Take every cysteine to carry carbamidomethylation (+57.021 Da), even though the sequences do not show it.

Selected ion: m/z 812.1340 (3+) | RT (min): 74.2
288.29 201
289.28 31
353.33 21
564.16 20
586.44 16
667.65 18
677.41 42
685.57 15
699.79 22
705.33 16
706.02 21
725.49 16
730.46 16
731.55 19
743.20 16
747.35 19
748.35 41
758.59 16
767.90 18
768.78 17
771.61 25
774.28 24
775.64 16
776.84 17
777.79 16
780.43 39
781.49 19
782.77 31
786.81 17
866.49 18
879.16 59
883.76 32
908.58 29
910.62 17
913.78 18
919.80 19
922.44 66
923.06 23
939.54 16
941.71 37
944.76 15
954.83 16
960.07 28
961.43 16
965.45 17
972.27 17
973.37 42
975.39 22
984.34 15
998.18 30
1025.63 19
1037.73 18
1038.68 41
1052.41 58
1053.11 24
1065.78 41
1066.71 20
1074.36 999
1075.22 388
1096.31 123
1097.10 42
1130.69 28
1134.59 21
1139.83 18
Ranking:
  SRPVINIQQTITVTPNRIDLR (prob. 0.99)
Modified residues: none
Error: -0.6 ppm
Bonds covered: 9 of 20
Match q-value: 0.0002
Species: Bos taurus
Measured neutral mass: 2433.380 Da
Assignments: 288.29 y2, 883.76 y7, 941.71 y16^2, 998.18 y17^2, 1096.31 y19^2, 780.43 b7, 908.58 b8, 960.07 b17^2, 1074.36 b19^2, 1130.69 b20^2, 781.49 b7 M+1

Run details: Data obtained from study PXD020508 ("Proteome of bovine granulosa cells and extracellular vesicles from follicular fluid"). Sample from Bos taurus. Recorded for this sample: material: follicular fluid extracellular vesicles; setting: small antral follicles 3-6 mm; extract: SDS-PAGE 10 bands, in-gel trypsin digest. The sample was digested using trypsin. The instrument used was LTQ Orbitrap Velos. Fragment tolerance: 0.5 m/z.